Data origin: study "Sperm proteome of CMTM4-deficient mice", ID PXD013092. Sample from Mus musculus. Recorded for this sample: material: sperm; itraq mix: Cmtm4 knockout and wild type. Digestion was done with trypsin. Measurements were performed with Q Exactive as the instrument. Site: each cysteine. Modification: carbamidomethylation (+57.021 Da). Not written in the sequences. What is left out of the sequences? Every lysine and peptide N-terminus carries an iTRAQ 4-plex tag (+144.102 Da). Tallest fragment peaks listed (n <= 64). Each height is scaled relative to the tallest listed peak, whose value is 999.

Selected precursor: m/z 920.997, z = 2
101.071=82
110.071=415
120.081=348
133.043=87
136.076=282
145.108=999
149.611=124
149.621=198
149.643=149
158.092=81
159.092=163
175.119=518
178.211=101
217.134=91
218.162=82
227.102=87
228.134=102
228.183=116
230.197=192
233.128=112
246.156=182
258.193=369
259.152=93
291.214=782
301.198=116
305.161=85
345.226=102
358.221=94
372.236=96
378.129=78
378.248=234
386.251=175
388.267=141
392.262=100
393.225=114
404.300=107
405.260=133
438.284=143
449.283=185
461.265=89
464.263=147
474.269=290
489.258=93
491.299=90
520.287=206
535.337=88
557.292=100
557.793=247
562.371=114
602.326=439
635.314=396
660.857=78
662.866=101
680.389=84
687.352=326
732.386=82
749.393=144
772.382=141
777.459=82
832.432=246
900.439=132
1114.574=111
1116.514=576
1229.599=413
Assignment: IFDDVSSGVSQLASK, firm
Modified residues: only the fixed ones | Chemical formula: C75[13C]6H133N19[15N]2O27 | Theoretical neutral mass: 1839.9822 Da | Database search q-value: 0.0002 | From protein: ADP-ribosylation factor GTPase-activating protein 1 (Arfgap1, Q9EPJ9) | Neutral mass: 1839.979 Da | Order not shown by the fragments: V5-V9, S10-Q11
Peak identities:
101.071=82 [immonium Q]
110.071=415 [unassigned]
120.081=348 [immonium F]
133.043=87 [unassigned]
136.076=282 [unassigned]
145.108=999 [cleaved tag]
149.611=124 [unassigned]
149.621=198 [unassigned]
149.643=149 [unassigned]
158.092=81 [unassigned]
159.092=163 [unassigned]
175.119=518 [unassigned]
178.211=101 [unassigned]
217.134=91 [unassigned]
218.162=82 [unassigned]
227.102=87 [unassigned]
228.134=102 [unassigned]
228.183=116 [unassigned]
230.197=192 [a1+]
233.128=112 [unassigned]
246.156=182 [unassigned]
258.193=369 [b1+]
259.152=93 [unassigned]
291.214=782 [y1+]
301.198=116 [unassigned]
305.161=85 [unassigned]
345.226=102 [unassigned]
358.221=94 [unassigned]
372.236=96 [unassigned]
378.129=78 [int(FDD)]
378.248=234 [y2+]
386.251=175 [unassigned]
388.267=141 [unassigned]
392.262=100 [unassigned]
393.225=114 [unassigned]
404.300=107 [unassigned]
405.260=133 [b2+]
438.284=143 [unassigned]
449.283=185 [y3+]
461.265=89 [unassigned]
464.263=147 [unassigned]
474.269=290 [unassigned]
489.258=93 [unassigned]
491.299=90 [unassigned]
520.287=206 [b3+]
535.337=88 [unassigned]
557.292=100 [unassigned]
557.793=247 [unassigned]
562.371=114 [y4+]
602.326=439 [unassigned]
635.314=396 [b4+]
660.857=78 [unassigned]
662.866=101 [unassigned]
680.389=84 [unassigned]
687.352=326 [unassigned]
732.386=82 [unassigned]
749.393=144 [unassigned]
772.382=141 [unassigned]
777.459=82 [y6+]
832.432=246 [unassigned]
900.439=132 [unassigned]
1114.574=111 [unassigned]
1116.514=576 [unassigned]
1229.599=413 [unassigned]